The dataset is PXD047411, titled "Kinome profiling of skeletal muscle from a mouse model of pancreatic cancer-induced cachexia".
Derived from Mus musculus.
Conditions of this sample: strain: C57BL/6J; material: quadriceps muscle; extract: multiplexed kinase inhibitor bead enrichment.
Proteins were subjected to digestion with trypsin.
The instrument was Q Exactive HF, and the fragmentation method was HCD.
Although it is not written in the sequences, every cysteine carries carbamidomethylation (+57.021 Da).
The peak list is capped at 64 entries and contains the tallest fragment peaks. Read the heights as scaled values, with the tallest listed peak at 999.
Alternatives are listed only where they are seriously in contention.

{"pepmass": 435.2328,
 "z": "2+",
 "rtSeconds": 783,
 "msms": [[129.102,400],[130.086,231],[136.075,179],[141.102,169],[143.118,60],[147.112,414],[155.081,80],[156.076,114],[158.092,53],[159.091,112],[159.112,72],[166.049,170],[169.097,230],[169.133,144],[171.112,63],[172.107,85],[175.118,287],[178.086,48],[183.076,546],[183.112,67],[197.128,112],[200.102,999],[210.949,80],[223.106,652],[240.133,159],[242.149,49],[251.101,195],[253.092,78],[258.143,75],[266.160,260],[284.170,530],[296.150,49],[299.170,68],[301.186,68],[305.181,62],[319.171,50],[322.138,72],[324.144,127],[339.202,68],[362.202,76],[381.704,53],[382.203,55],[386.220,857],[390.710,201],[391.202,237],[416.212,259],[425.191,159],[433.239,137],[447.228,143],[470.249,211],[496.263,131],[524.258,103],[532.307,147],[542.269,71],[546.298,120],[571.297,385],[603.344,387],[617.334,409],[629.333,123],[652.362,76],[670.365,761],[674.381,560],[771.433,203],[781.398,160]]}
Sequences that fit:
* AQVTWHK | confident
Modified residues: none | Calculated mass: 868.4555 Da | Precursor error: -5.2 ppm | Intensity explained: 44% | Cleavages seen: 5 of 6 | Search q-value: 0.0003 | Taxon: Mus musculus | Measured neutral mass: 868.451 Da | Peptide ends: one end was not made by the enzyme
Interpreted peaks:
* 129.102 = y1-18
* 130.086 = y1-17
* 147.112 = y1
* 159.091 = W immonium
* 172.107 = a2
* 183.076 = b2-17
* 200.102 = b2
* 266.160 = y2-18
* 284.170 = y2
* 299.170 = b3
* 382.203 = b4-18
* 390.710 = y6-18^2
* 391.202 = y6-17^2
* 425.191 = internal TWH
* 470.249 = y3
* 524.258 = internal VTWH
* 571.297 = y4
* 670.365 = y5
* 781.398 = y6-17